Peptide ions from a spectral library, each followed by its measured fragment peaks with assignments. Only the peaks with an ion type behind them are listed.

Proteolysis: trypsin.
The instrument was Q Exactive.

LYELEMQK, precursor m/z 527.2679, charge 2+
101.071 3 immonium Q
102.055 5 immonium E
104.053 3 immonium M
129.102 11 y1-H2O
130.086 4 y1-NH3
136.075 100 immonium Y
147.112 10 y1
215.139 3 int(EL-CO)
243.134 3 int(EL)
249.159 32 a2
258.146 4 y2-NH3
277.155 3 b2
372.177 7 int(ELE)
406.208 20 y3
517.240 4 y4-H2O
518.228 4 y4-NH3
535.253 10 y4
648.339 11 y5
759.366 4 y6-H2O
777.377 17 y6
940.441 17 y7
Probability: 99%